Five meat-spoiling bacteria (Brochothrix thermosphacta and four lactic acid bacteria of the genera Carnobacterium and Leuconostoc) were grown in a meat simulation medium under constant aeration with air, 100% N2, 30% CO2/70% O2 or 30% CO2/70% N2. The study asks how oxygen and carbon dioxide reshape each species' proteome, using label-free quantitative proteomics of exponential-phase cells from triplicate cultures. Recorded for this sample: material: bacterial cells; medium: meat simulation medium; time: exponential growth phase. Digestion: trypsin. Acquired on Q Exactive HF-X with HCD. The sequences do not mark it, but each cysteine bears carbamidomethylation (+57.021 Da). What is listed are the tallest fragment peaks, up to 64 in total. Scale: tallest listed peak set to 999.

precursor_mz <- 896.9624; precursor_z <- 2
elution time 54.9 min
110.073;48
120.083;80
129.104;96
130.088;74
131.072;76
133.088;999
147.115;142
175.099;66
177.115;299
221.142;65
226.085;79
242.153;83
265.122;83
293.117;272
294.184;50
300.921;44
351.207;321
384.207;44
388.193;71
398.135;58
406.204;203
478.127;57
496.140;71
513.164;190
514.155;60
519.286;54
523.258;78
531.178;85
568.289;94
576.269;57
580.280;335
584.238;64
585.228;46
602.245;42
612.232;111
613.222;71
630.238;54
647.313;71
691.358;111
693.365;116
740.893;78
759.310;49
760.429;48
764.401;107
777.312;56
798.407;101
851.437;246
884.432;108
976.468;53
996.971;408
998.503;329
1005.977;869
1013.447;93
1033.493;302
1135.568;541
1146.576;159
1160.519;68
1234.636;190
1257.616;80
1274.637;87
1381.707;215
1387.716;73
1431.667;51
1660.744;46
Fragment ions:
1033.493: y10
293.117: b2
406.204: b3
1146.576: y11
147.115: y1
129.104: y1-18
1274.637: y12
265.122: a2
1257.616: y12-17
130.088: y1-17
1387.716: y13
647.313: y6
388.193: b3-18
576.269: y5
519.286: b4
976.468: y9
760.429: b6
Call: EYIIQLGSELANEDAK (prob. 99%)
PTMs: none
Chemical formula: C78H125N19O29
Precursor mass error: +11.8 ppm
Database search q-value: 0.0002
Protein's organism: Carnobacterium divergens
Observed mass: 1791.910 Da
Order not shown by the fragments: E1-Y2, S8-L10, N12-A15